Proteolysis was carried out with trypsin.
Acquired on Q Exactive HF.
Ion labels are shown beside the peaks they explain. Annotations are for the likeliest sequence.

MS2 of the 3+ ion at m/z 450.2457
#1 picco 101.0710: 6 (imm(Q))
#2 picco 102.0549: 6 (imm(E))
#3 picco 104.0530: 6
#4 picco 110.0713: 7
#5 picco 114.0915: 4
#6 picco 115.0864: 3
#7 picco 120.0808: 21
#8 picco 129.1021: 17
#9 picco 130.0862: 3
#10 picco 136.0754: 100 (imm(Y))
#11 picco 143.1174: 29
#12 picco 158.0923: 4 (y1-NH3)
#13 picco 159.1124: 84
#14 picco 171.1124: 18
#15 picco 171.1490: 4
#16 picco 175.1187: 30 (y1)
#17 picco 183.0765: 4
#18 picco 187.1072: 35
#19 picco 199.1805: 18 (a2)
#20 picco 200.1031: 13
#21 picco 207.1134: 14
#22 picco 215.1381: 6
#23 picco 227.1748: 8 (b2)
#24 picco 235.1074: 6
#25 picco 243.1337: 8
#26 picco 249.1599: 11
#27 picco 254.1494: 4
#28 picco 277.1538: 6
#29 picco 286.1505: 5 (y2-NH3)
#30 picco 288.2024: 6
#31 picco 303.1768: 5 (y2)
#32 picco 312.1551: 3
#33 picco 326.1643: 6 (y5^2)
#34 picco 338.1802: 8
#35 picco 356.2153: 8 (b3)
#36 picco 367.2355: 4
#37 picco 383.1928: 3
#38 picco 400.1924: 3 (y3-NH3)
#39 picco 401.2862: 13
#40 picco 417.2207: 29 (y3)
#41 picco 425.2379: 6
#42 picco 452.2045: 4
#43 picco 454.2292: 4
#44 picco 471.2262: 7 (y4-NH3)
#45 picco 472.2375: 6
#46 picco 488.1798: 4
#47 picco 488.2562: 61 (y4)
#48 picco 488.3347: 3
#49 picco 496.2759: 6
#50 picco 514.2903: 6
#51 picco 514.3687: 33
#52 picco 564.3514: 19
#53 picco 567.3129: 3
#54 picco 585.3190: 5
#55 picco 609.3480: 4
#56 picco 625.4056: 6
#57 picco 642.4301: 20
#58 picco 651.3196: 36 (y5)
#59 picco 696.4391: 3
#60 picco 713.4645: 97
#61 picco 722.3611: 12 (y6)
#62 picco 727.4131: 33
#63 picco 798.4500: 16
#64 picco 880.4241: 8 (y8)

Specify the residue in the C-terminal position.
Arginine (R)

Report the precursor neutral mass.
In daltons, 1347.715, from (m/z − 1.00728) × 3.

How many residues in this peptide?
Residues: 12.

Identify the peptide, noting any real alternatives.
  IIELSAAYANQR (0.99)

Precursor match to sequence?
The calculated m/z is 450.2455, so the error is +0.4 ppm.

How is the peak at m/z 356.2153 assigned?
The peak at m/z 356.2153 is the ion b3, which here means the first 3 residues (IIE), charge 1+.

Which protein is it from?
FAD dependent acyl-CoA dehydrogenase (BATR1942_14330, A0ABN3ZFG1), residues 280 to 291.